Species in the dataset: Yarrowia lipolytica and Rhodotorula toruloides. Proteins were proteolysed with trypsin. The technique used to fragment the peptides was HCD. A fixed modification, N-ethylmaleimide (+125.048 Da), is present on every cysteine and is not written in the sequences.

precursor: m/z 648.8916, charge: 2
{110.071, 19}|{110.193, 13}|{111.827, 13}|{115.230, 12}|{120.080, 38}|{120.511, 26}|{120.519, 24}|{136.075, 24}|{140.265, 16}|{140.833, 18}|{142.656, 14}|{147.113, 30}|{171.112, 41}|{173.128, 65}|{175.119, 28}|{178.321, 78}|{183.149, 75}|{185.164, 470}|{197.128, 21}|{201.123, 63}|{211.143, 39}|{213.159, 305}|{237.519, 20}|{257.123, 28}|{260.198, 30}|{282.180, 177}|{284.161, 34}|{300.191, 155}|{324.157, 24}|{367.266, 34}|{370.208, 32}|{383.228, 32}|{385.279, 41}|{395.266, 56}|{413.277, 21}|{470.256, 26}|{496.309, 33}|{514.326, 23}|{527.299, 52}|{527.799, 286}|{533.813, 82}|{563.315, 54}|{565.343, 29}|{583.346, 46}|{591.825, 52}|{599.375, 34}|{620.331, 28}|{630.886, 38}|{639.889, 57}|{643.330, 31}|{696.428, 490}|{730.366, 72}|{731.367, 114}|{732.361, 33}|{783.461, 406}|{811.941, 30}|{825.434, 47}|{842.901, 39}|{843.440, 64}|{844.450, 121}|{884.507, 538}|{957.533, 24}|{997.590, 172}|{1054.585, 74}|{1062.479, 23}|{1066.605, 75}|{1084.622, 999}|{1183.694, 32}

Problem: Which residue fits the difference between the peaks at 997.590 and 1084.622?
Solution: Measured gap 87.032 versus residue mass 87.032: a match to serine (S).

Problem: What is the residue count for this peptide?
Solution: Length: 12 residues.

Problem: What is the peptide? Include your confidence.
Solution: IVSLTSPPEILK
Estimated confidence: very high, 99%

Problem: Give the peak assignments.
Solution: y1+ (147.113) | int SL-CO (173.128) | a2+ (185.164) | int SL (201.123) | b2+ (213.159) | y2+ (260.198) | b3-H2O+ (282.180) | b3+ (300.191) | int PPE (324.157) | y7-H2O++ (383.228) | a4+ (385.279) | b4-H2O+ (395.266) | b4+ (413.277) | b5-H2O+ (496.309) | b5+ (514.326) | y10-H2O++ (533.813) | b6-H2O+ (583.346) | y5+ (599.375) | precursor-H2O++ (639.889) | y6+ (696.428) | y7+ (783.461) | y8+ (884.507) | y9+ (997.590) | y10-H2O+ (1066.605) | y10+ (1084.622) | y11+ (1183.694)

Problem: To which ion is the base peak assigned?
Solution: m/z 1084.622 corresponds to y10+, i.e. the last 10 residues (SLTSPPEILK), charge 1+.